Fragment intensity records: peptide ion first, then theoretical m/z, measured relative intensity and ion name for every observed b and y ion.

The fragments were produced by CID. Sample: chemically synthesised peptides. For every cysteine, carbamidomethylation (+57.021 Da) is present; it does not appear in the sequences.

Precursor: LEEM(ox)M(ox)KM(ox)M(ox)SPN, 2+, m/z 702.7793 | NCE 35
m/z 1175.4451 | RelativeIntensity 100 | assignment b9+
m/z 1162.4247 | RelativeIntensity 14 | assignment y9+
m/z 1088.4131 | RelativeIntensity 34 | assignment b8+
m/z 1033.3821 | RelativeIntensity 14 | assignment y8+
m/z 941.3777 | RelativeIntensity 10 | assignment b7+
m/z 886.3467 | RelativeIntensity 28 | assignment y7+
m/z 794.3423 | RelativeIntensity 21 | assignment b6+
m/z 739.3113 | RelativeIntensity 24 | assignment y6+
m/z 666.2473 | RelativeIntensity 14 | assignment b5+
m/z 646.2373 | RelativeIntensity 3 | assignment y10++
m/z 636.7526 | RelativeIntensity 52 | assignment b10++
m/z 611.2164 | RelativeIntensity 10 | assignment y5+
m/z 588.2262 | RelativeIntensity 14 | assignment b9++
m/z 581.7160 | RelativeIntensity 59 | assignment y9++
m/z 544.7102 | RelativeIntensity 7 | assignment b8++
m/z 519.2119 | RelativeIntensity 21 | assignment b4+
m/z 517.1947 | RelativeIntensity 10 | assignment y8++
m/z 464.1810 | RelativeIntensity 10 | assignment y4+
m/z 443.6770 | RelativeIntensity 7 | assignment y7++
m/z 372.1765 | RelativeIntensity 7 | assignment b3+
m/z 317.1456 | RelativeIntensity 45 | assignment y3+
m/z 243.1339 | RelativeIntensity 10 | assignment b2+
m/z 230.1135 | RelativeIntensity 90 | assignment y2+

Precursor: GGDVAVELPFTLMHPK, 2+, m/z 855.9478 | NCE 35
m/z 1467.7301 | RelativeIntensity 11 | assignment b14+
m/z 1382.7501 | RelativeIntensity 8 | assignment y12+
m/z 1330.6711 | RelativeIntensity 4 | assignment b13+
m/z 1311.7130 | RelativeIntensity 17 | assignment y11+
m/z 1212.6445 | RelativeIntensity 43 | assignment y10+
m/z 1199.6306 | RelativeIntensity 3 | assignment b12+
m/z 1086.5466 | RelativeIntensity 4 | assignment b11+
m/z 1083.6019 | RelativeIntensity 32 | assignment y9+
m/z 985.4989 | RelativeIntensity 3 | assignment b10+
m/z 970.5179 | RelativeIntensity 100 | assignment y8+
m/z 873.4651 | RelativeIntensity 2 | assignment y7+
m/z 838.4305 | RelativeIntensity 19 | assignment b9+
m/z 827.4371 | RelativeIntensity 58 | assignment y15++
m/z 782.8951 | RelativeIntensity 2 | assignment b15++
m/z 741.3777 | RelativeIntensity 37 | assignment b8+
m/z 734.3687 | RelativeIntensity 2 | assignment b14++
m/z 726.3967 | RelativeIntensity 6 | assignment y6+
m/z 691.8787 | RelativeIntensity 4 | assignment y12++
m/z 656.3601 | RelativeIntensity 5 | assignment y11++
m/z 628.2937 | RelativeIntensity 11 | assignment b7+
m/z 625.3490 | RelativeIntensity 8 | assignment y5+
m/z 606.8259 | RelativeIntensity 2 | assignment y10++
m/z 542.3046 | RelativeIntensity 2 | assignment y9++
m/z 512.2650 | RelativeIntensity 6 | assignment y4+
m/z 499.2511 | RelativeIntensity 9 | assignment b6+
m/z 485.7626 | RelativeIntensity 2 | assignment y8++
m/z 400.1827 | RelativeIntensity 7 | assignment b5+
m/z 381.2245 | RelativeIntensity 3 | assignment y3+
m/z 329.1456 | RelativeIntensity 2 | assignment b4+
m/z 244.1656 | RelativeIntensity 1 | assignment y2+

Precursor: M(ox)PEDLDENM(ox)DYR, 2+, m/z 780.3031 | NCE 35
m/z 1412.5635 | RelativeIntensity 8 | assignment y11+
m/z 1385.4872 | RelativeIntensity 5 | assignment b11+
m/z 1315.5107 | RelativeIntensity 25 | assignment y10+
m/z 1222.4238 | RelativeIntensity 47 | assignment b10+
m/z 1186.4681 | RelativeIntensity 60 | assignment y9+
m/z 1107.3969 | RelativeIntensity 4 | assignment b9+
m/z 1071.4412 | RelativeIntensity 40 | assignment y8+
m/z 960.3615 | RelativeIntensity 7 | assignment b8+
m/z 958.3571 | RelativeIntensity 100 | assignment y7+
m/z 846.3186 | RelativeIntensity 12 | assignment b7+
m/z 843.3301 | RelativeIntensity 57 | assignment y6+
m/z 717.2760 | RelativeIntensity 32 | assignment b6+
m/z 714.2875 | RelativeIntensity 52 | assignment y5+
m/z 706.7853 | RelativeIntensity 22 | assignment y11++
m/z 658.2590 | RelativeIntensity 8 | assignment y10++
m/z 602.2490 | RelativeIntensity 24 | assignment b5+
m/z 600.2446 | RelativeIntensity 17 | assignment y4+
m/z 536.2242 | RelativeIntensity 6 | assignment y8++
m/z 489.1650 | RelativeIntensity 16 | assignment b4+
m/z 479.6822 | RelativeIntensity 2 | assignment y7++
m/z 453.2092 | RelativeIntensity 13 | assignment y3+
m/z 374.1380 | RelativeIntensity 11 | assignment b3+
m/z 338.1823 | RelativeIntensity 84 | assignment y2+
m/z 245.0954 | RelativeIntensity 7 | assignment b2+

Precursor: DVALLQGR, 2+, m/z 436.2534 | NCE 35
m/z 697.3879 | RelativeIntensity 2 | assignment b7+
m/z 657.4042 | RelativeIntensity 100 | assignment y6+
m/z 640.3665 | RelativeIntensity 14 | assignment b6+
m/z 586.3671 | RelativeIntensity 38 | assignment y5+
m/z 512.3079 | RelativeIntensity 37 | assignment b5+
m/z 473.2831 | RelativeIntensity 98 | assignment y4+
m/z 399.2238 | RelativeIntensity 63 | assignment b4+
m/z 378.7400 | RelativeIntensity 2 | assignment y7++
m/z 360.1990 | RelativeIntensity 47 | assignment y3+
m/z 329.2057 | RelativeIntensity 15 | assignment y6++
m/z 286.1397 | RelativeIntensity 39 | assignment b3+
m/z 232.1404 | RelativeIntensity 19 | assignment y2+
m/z 215.1026 | RelativeIntensity 46 | assignment b2+
m/z 175.1190 | RelativeIntensity 3 | assignment y1+

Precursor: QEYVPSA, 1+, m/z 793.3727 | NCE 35
m/z 704.3250 | RelativeIntensity 3 | assignment b6+
m/z 617.2930 | RelativeIntensity 2 | assignment b5+
m/z 536.2715 | RelativeIntensity 3 | assignment y5+
m/z 520.2402 | RelativeIntensity 100 | assignment b4+
m/z 421.1718 | RelativeIntensity 30 | assignment b3+
m/z 373.2082 | RelativeIntensity 5 | assignment y4+
m/z 274.1397 | RelativeIntensity 15 | assignment y3+
m/z 258.1085 | RelativeIntensity 3 | assignment b2+

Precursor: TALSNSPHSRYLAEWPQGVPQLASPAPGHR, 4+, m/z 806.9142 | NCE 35
m/z 1713.8344 | RelativeIntensity 5 | assignment b15+
m/z 1527.7550 | RelativeIntensity 5 | assignment b14+
m/z 1398.7124 | RelativeIntensity 2 | assignment b13+
m/z 1327.6753 | RelativeIntensity 1 | assignment b12+
m/z 1296.1537 | RelativeIntensity 5 | assignment b24++
m/z 1252.6377 | RelativeIntensity 6 | assignment b23++
m/z 1217.1191 | RelativeIntensity 4 | assignment b22++
m/z 1160.5771 | RelativeIntensity 17 | assignment b21++
m/z 1130.6066 | RelativeIntensity 12 | assignment y11+
m/z 1096.5479 | RelativeIntensity 3 | assignment b20++
m/z 1087.5607 | RelativeIntensity 3 | assignment y20++
m/z 1051.5280 | RelativeIntensity 2 | assignment b10+
m/z 1048.0214 | RelativeIntensity 100 | assignment b19++
m/z 1041.8672 | RelativeIntensity 3 | assignment y29+++
m/z 1033.5537 | RelativeIntensity 5 | assignment y10+
m/z 1017.5126 | RelativeIntensity 3 | assignment b29+++
m/z 1006.0291 | RelativeIntensity 2 | assignment y19++
m/z 998.4872 | RelativeIntensity 19 | assignment b18++
m/z 980.4935 | RelativeIntensity 14 | assignment y27+++
m/z 969.9765 | RelativeIntensity 6 | assignment b17++
m/z 952.8191 | RelativeIntensity 4 | assignment b27+++
m/z 951.4828 | RelativeIntensity 2 | assignment y26+++
m/z 949.4870 | RelativeIntensity 13 | assignment y18++
m/z 913.9684 | RelativeIntensity 13 | assignment y17++
m/z 913.4685 | RelativeIntensity 3 | assignment y25+++
m/z 905.4952 | RelativeIntensity 14 | assignment y9+
m/z 896.7891 | RelativeIntensity 2 | assignment b25+++
m/z 884.4578 | RelativeIntensity 7 | assignment y24+++
m/z 864.4382 | RelativeIntensity 8 | assignment b24+++
m/z 857.4208 | RelativeIntensity 63 | assignment b15++
m/z 849.4471 | RelativeIntensity 11 | assignment y16++
m/z 835.4276 | RelativeIntensity 15 | assignment b23+++
m/z 792.4111 | RelativeIntensity 21 | assignment y8+
m/z 777.4099 | RelativeIntensity 2 | assignment y21+++
m/z 774.0538 | RelativeIntensity 10 | assignment b21+++
m/z 764.3812 | RelativeIntensity 35 | assignment b14++
m/z 756.4075 | RelativeIntensity 77 | assignment y15++
m/z 731.3676 | RelativeIntensity 5 | assignment b20+++
m/z 725.3762 | RelativeIntensity 2 | assignment y20+++
m/z 721.3740 | RelativeIntensity 29 | assignment y7+
m/z 699.8599 | RelativeIntensity 16 | assignment b13++
m/z 699.0167 | RelativeIntensity 2 | assignment b19+++
m/z 671.3359 | RelativeIntensity 1 | assignment b7+
m/z 665.9939 | RelativeIntensity 9 | assignment b18+++
m/z 664.3413 | RelativeIntensity 14 | assignment b12++
m/z 643.8518 | RelativeIntensity 2 | assignment y13++
m/z 634.3420 | RelativeIntensity 36 | assignment y6+
m/z 633.3271 | RelativeIntensity 2 | assignment y18+++
m/z 615.3411 | RelativeIntensity 2 | assignment y12++
m/z 607.7993 | RelativeIntensity 4 | assignment b11++
m/z 604.3005 | RelativeIntensity 1 | assignment b16+++
m/z 566.6339 | RelativeIntensity 11 | assignment y16+++
m/z 565.8069 | RelativeIntensity 36 | assignment y11++
m/z 537.2892 | RelativeIntensity 3 | assignment y5+
m/z 526.2676 | RelativeIntensity 3 | assignment b10++
m/z 504.6074 | RelativeIntensity 3 | assignment y15+++
m/z 466.9090 | RelativeIntensity 3 | assignment b13+++
m/z 466.2521 | RelativeIntensity 9 | assignment y4+
m/z 453.2512 | RelativeIntensity 2 | assignment y9++
m/z 410.5632 | RelativeIntensity 5 | assignment y12+++
m/z 373.2082 | RelativeIntensity 1 | assignment b4+
m/z 361.1906 | RelativeIntensity 4 | assignment y7++
m/z 317.6746 | RelativeIntensity 3 | assignment y6++
m/z 302.5032 | RelativeIntensity 2 | assignment y9+++

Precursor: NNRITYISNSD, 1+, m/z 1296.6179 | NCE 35
m/z 1182.5750 | RelativeIntensity 50 | assignment y10+
m/z 1163.5803 | RelativeIntensity 100 | assignment b10+
m/z 1076.5483 | RelativeIntensity 44 | assignment b9+
m/z 1068.5320 | RelativeIntensity 55 | assignment y9+
m/z 962.5054 | RelativeIntensity 15 | assignment b8+
m/z 875.4734 | RelativeIntensity 28 | assignment b7+
m/z 799.3469 | RelativeIntensity 5 | assignment y7+
m/z 762.3893 | RelativeIntensity 16 | assignment b6+
m/z 698.2991 | RelativeIntensity 4 | assignment y6+
m/z 599.3260 | RelativeIntensity 10 | assignment b5+
m/z 535.2358 | RelativeIntensity 4 | assignment y5+
m/z 498.2783 | RelativeIntensity 6 | assignment b4+
m/z 385.1942 | RelativeIntensity 6 | assignment b3+

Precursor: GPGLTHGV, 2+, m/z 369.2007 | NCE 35
m/z 620.3151 | RelativeIntensity 2 | assignment b7+
m/z 583.3198 | RelativeIntensity 100 | assignment y6+
m/z 563.2936 | RelativeIntensity 7 | assignment b6+
m/z 526.2984 | RelativeIntensity 12 | assignment y5+
m/z 426.2347 | RelativeIntensity 2 | assignment b5+
m/z 413.2143 | RelativeIntensity 71 | assignment y4+
m/z 340.6899 | RelativeIntensity 46 | assignment y7++
m/z 325.1870 | RelativeIntensity 30 | assignment b4+
m/z 312.1666 | RelativeIntensity 8 | assignment y3+
m/z 310.6612 | RelativeIntensity 4 | assignment b7++
m/z 292.1635 | RelativeIntensity 4 | assignment y6++
m/z 212.1030 | RelativeIntensity 10 | assignment b3+
m/z 175.1077 | RelativeIntensity 4 | assignment y2+
m/z 155.0815 | RelativeIntensity 27 | assignment b2+

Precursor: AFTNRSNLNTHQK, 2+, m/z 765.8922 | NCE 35
m/z 1256.6130 | RelativeIntensity 34 | assignment b11+
m/z 1211.6239 | RelativeIntensity 1 | assignment y10+
m/z 1119.5542 | RelativeIntensity 31 | assignment b10+
m/z 1018.5065 | RelativeIntensity 26 | assignment b9+
m/z 941.4799 | RelativeIntensity 7 | assignment y8+
m/z 904.4636 | RelativeIntensity 19 | assignment b8+
m/z 854.4479 | RelativeIntensity 2 | assignment y7+
m/z 791.3795 | RelativeIntensity 7 | assignment b7+
m/z 740.4050 | RelativeIntensity 9 | assignment y6+
m/z 730.3737 | RelativeIntensity 6 | assignment y12++
m/z 692.8395 | RelativeIntensity 100 | assignment b12++
m/z 677.3365 | RelativeIntensity 3 | assignment b6+
m/z 656.8395 | RelativeIntensity 8 | assignment y11++
m/z 628.8102 | RelativeIntensity 20 | assignment b11++
m/z 627.3209 | RelativeIntensity 11 | assignment y5+
m/z 606.3156 | RelativeIntensity 15 | assignment y10++
m/z 590.3045 | RelativeIntensity 7 | assignment b5+
m/z 560.2807 | RelativeIntensity 1 | assignment b10++
m/z 549.2941 | RelativeIntensity 2 | assignment y9++
m/z 513.2780 | RelativeIntensity 10 | assignment y4+
m/z 412.2303 | RelativeIntensity 11 | assignment y3+
m/z 275.1714 | RelativeIntensity 6 | assignment y2+

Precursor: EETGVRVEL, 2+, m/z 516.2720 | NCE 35
m/z 900.4421 | RelativeIntensity 33 | assignment b8+
m/z 773.4516 | RelativeIntensity 92 | assignment y7+
m/z 771.3995 | RelativeIntensity 25 | assignment b7+
m/z 672.4039 | RelativeIntensity 100 | assignment y6+
m/z 615.3824 | RelativeIntensity 25 | assignment y5+
m/z 451.7507 | RelativeIntensity 33 | assignment y8++
m/z 450.7247 | RelativeIntensity 92 | assignment b8++
m/z 417.1616 | RelativeIntensity 17 | assignment b4+
m/z 387.2294 | RelativeIntensity 83 | assignment y7++
m/z 386.2034 | RelativeIntensity 58 | assignment b7++
m/z 360.1401 | RelativeIntensity 58 | assignment b3+
m/z 261.1445 | RelativeIntensity 58 | assignment y2+
m/z 259.0925 | RelativeIntensity 33 | assignment b2+

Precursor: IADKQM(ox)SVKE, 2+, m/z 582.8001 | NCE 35
m/z 1051.5088 | RelativeIntensity 6 | assignment y9+
m/z 1017.5397 | RelativeIntensity 8 | assignment b9+
m/z 980.4717 | RelativeIntensity 22 | assignment y8+
m/z 889.4448 | RelativeIntensity 100 | assignment b8+
m/z 865.4448 | RelativeIntensity 11 | assignment y7+
m/z 790.3763 | RelativeIntensity 31 | assignment b7+
m/z 737.3498 | RelativeIntensity 17 | assignment y6+
m/z 703.3444 | RelativeIntensity 14 | assignment b6+
m/z 609.2913 | RelativeIntensity 8 | assignment y5+
m/z 556.3090 | RelativeIntensity 36 | assignment b5+
m/z 526.2581 | RelativeIntensity 56 | assignment y9++
m/z 509.2735 | RelativeIntensity 42 | assignment b9++
m/z 490.7395 | RelativeIntensity 47 | assignment y8++
m/z 462.2558 | RelativeIntensity 17 | assignment y4+
m/z 445.2260 | RelativeIntensity 11 | assignment b8++
m/z 433.2260 | RelativeIntensity 17 | assignment y7++
m/z 428.2504 | RelativeIntensity 8 | assignment b4+
m/z 375.2238 | RelativeIntensity 6 | assignment y3+
m/z 300.1554 | RelativeIntensity 6 | assignment b3+
m/z 276.1554 | RelativeIntensity 31 | assignment y2+
m/z 185.1284 | RelativeIntensity 6 | assignment b2+

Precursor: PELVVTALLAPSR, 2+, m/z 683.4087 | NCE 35
m/z 1139.7147 | RelativeIntensity 13 | assignment y11+
m/z 1026.6306 | RelativeIntensity 13 | assignment y10+
m/z 1007.6136 | RelativeIntensity 61 | assignment b10+
m/z 936.5764 | RelativeIntensity 65 | assignment b9+
m/z 927.5622 | RelativeIntensity 39 | assignment y9+
m/z 828.4938 | RelativeIntensity 38 | assignment y8+
m/z 823.4924 | RelativeIntensity 28 | assignment b8+
m/z 727.4461 | RelativeIntensity 18 | assignment y7+
m/z 710.4083 | RelativeIntensity 11 | assignment b7+
m/z 656.4090 | RelativeIntensity 30 | assignment y6+
m/z 639.3712 | RelativeIntensity 9 | assignment b6+
m/z 543.3250 | RelativeIntensity 31 | assignment y5+
m/z 538.3235 | RelativeIntensity 18 | assignment b5+
m/z 439.2551 | RelativeIntensity 17 | assignment b4+
m/z 430.2408 | RelativeIntensity 100 | assignment y4+
m/z 359.2037 | RelativeIntensity 61 | assignment y3+
m/z 340.1867 | RelativeIntensity 13 | assignment b3+
m/z 227.1026 | RelativeIntensity 6 | assignment b2+

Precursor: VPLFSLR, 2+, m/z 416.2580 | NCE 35
m/z 732.4403 | RelativeIntensity 7 | assignment y6+
m/z 635.3875 | RelativeIntensity 22 | assignment y5+
m/z 522.3035 | RelativeIntensity 15 | assignment y4+
m/z 457.2809 | RelativeIntensity 2 | assignment b4+
m/z 375.2350 | RelativeIntensity 7 | assignment y3+
m/z 366.7238 | RelativeIntensity 100 | assignment y6++
m/z 318.1974 | RelativeIntensity 3 | assignment y5++
m/z 310.2125 | RelativeIntensity 3 | assignment b3+
m/z 261.6554 | RelativeIntensity 2 | assignment y4++
m/z 197.1284 | RelativeIntensity 6 | assignment b2+
m/z 175.1190 | RelativeIntensity 1 | assignment y1+